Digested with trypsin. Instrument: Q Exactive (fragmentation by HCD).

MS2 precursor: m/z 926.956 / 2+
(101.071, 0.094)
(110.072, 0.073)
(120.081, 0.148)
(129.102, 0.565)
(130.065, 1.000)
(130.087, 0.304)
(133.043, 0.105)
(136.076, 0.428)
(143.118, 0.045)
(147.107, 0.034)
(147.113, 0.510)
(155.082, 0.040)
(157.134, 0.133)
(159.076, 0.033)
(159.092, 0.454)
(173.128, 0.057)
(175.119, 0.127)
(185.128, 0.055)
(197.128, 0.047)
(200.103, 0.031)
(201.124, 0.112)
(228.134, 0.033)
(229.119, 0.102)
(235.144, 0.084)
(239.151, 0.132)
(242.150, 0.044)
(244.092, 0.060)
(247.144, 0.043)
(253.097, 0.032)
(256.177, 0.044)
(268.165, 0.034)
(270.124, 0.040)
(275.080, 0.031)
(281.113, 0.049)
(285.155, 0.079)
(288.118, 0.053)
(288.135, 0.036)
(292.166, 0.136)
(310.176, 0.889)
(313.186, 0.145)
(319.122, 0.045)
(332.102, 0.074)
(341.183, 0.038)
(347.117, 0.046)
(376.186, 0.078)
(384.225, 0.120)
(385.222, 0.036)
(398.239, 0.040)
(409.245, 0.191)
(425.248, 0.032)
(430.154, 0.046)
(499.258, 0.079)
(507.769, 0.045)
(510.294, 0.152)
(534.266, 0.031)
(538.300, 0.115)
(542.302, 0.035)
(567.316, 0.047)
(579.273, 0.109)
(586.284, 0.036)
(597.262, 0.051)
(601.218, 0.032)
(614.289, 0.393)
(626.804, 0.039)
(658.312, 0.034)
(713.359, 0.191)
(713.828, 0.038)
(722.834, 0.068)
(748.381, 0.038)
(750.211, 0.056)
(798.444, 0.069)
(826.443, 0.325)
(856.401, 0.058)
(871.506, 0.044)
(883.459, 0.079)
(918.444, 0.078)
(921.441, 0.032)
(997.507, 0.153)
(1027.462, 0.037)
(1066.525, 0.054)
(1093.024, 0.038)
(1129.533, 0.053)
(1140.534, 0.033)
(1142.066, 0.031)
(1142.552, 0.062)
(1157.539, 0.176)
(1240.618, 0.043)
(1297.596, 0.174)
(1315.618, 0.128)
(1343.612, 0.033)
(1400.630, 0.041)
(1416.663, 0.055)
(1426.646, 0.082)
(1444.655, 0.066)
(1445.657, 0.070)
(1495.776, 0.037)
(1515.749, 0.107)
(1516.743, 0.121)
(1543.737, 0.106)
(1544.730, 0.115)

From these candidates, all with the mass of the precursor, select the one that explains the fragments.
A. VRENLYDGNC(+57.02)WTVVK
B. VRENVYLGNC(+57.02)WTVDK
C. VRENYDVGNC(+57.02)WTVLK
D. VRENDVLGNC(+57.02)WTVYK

D (VRENDVLGNC(+57.02)WTVYK). The b and y ion matches total 4 for A, 4 for B, 4 for C and 21 for D.

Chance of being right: 0.99
Peak identities:
310.176  y2
129.102  y1-18
147.113  y1
159.092  imm W
136.076  imm Y
614.289  b5
826.443  b7
130.087  y1-17
409.245  y3
713.359  b6
1157.539  b10
997.507  b9
510.294  y4
292.166  y2-18
239.151  b2-17
1315.618  a11
384.225  internal VLGN
1544.730  b13 M+1
201.124  internal TV
579.273  b10(2+)
1543.737  b13
133.043  imm C(cam)
1426.646  b12-18
883.459  b8
285.155  internal LGN
499.258  b4
918.444  precursor-17(2+)
332.102  internal GNC(+57.02)
1445.657  b12 M+1
798.444  a7
722.834  b12(2+)
1444.655  b12
244.092  internal EN
856.401  y6
173.128  internal TV-28
1416.663  a12
597.262  b5-17
347.117  internal C(+57.02)W
319.122  internal C(+57.02)W-28
256.177  b2
270.124  internal WT-18
713.828  b12-18(2+)
1027.462  y8
288.135  internal WT
385.222  b3
1343.612  b11
1140.534  y9
275.080  internal NC(+57.02)